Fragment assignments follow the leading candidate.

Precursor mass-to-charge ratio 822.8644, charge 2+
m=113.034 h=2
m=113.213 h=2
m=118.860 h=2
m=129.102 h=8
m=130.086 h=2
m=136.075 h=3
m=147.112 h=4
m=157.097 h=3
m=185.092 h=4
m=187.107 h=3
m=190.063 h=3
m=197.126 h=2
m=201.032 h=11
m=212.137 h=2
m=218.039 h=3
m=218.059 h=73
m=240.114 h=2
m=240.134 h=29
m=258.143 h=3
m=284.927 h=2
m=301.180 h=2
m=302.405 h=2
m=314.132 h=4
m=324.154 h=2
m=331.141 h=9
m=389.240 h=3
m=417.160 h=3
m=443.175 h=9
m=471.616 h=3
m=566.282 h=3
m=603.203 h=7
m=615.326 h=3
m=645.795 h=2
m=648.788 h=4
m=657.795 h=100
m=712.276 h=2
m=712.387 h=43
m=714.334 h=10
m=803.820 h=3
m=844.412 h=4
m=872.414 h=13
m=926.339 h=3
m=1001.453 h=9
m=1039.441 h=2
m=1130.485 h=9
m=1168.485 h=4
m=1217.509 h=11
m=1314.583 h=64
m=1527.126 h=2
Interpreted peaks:
147.112	y1
389.240	y3
615.326	y5
712.387	y6
872.414	y7
1001.453	y8
1130.485	y9
1314.583	y11
657.795	y11++
714.334	y12++
218.059	b2
331.141	b3
129.102	y1-H2O
130.086	y1-NH3
258.143	y2-H2O
648.788	y11-H2O++
190.063	a2
157.097	internal PS-CO
185.092	internal PS
314.132	internal PSE
324.154	internal PPE
443.175	internal PSEE
566.282	internal PPELE
603.203	internal PSEEC[+57.0215]
First choice: GC[+57.0215]IPSEEC[+57.0215]PPELEK 0.99
Modified residues: carbamidomethylation on C2 and carbamidomethylation on C8
Monoisotopic mass: 1643.7171 Da
Error: -1.7 ppm
Precursor neutral mass: 1643.714 Da

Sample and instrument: organism=Homo sapiens. Peptides were fragmented with HCD.